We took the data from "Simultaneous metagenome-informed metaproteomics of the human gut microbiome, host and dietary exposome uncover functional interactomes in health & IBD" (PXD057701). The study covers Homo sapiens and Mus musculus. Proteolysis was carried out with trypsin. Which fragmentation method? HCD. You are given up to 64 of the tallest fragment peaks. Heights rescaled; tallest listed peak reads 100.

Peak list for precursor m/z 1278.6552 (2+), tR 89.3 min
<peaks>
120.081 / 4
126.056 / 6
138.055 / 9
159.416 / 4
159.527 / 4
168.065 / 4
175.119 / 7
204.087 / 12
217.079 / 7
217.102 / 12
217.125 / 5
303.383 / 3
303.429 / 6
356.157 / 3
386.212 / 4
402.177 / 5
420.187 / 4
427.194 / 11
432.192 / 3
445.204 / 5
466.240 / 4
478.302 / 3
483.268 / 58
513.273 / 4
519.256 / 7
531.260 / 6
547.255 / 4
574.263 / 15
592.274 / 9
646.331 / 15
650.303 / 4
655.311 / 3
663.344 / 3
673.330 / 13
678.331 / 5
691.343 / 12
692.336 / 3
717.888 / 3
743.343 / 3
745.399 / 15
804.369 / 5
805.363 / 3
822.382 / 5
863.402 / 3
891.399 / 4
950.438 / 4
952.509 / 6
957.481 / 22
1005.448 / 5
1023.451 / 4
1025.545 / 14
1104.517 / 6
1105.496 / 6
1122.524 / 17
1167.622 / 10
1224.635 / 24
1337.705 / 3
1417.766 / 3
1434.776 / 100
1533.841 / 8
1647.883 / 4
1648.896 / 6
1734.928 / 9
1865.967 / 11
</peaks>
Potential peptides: {"TASGGAFVMSNVPIGPLPDVYPPNR": "confident"}
PTMs: none; Formula: C115H178N30O34S; Theoretical neutral mass: 2555.2842 Da; Mass error: +4.5 ppm; Intensity explained: 74%; Protein: Chloride channel accessory 4A (Clca4a, A0A5F8MQB6); Residues: 735-759; Observed mass: 2555.296 Da
What each peak is: y1 = 175.119; y3 = 386.212; y4 = 483.268; y5 = 646.331; y6 = 745.399; y8 = 957.481; y10 = 1167.622; y11 = 1224.635; y13 = 1434.776; y13^2 = 717.888; y14 = 1533.841; y15 = 1647.883; y16 = 1734.928; y17 = 1865.967; b6 = 445.204; b7 = 592.274; b8 = 691.343; b9 = 822.382; b11 = 1023.451; b12 = 1122.524; y4-NH3 = 466.240; b5-H2O = 356.157; b6-H2O = 427.194; b7-H2O = 574.263; b8-H2O = 673.330; b9-H2O = 804.369; b10-H2O = 891.399; b11-H2O = 1005.448; b12-H2O = 1104.517; b12-NH3 = 1105.496; a8 = 663.344; int. VMSN = 432.192; int. PIGPL = 478.302; imm. F = 120.081; y15 M+1 = 1648.896